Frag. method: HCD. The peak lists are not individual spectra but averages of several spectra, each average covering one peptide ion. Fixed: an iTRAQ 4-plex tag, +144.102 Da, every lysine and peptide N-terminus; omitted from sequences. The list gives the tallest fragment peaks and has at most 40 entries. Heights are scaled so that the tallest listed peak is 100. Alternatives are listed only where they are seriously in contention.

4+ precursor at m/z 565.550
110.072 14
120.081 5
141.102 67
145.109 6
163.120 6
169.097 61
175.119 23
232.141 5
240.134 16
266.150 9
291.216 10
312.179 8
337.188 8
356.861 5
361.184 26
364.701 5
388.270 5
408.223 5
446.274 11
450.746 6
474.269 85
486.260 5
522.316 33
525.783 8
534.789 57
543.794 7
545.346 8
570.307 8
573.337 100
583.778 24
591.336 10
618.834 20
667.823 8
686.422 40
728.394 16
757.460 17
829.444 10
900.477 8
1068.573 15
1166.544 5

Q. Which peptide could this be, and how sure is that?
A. {"SELVLAPAPAPAATHS[Phospho]PLHR": "99%"}

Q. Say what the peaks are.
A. imm. H = 110.072 | AP-CO internal = 141.102 | whole tag = 145.109 | AP internal = 169.097 | y1 = 175.119 | b1 = 232.141 | APA internal = 240.134 | PAP internal = 266.150 | y2 = 312.179 | APAP internal = 337.188 | b2 = 361.184 | y6-H3PO4(2+) = 364.701 | PAPAA internal = 408.223 | a3 = 446.274 | y8-H3PO4(2+) = 450.746 | b3 = 474.269 | y9-H3PO4(2+) = 486.260 | y4 = 522.316 | y10-H3PO4(2+) = 534.789 | a4 = 545.346 | y11-H3PO4(2+) = 570.307 | b4 = 573.337 | y10(2+) = 583.778 | y5-H3PO4 = 591.336 | y12-H3PO4(2+) = 618.834 | y12(2+) = 667.823 | b5 = 686.422 | y6-H3PO4 = 728.394 | b6 = 757.460 | y7-H3PO4 = 829.444 | y8-H3PO4 = 900.477 | y10-H3PO4 = 1068.573 | y10 = 1166.544

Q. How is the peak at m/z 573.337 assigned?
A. m/z 573.337 is b4: the first 4 residues (SELV), charge 1+.

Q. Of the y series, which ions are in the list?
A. y1, y2, y4, y10 and y12.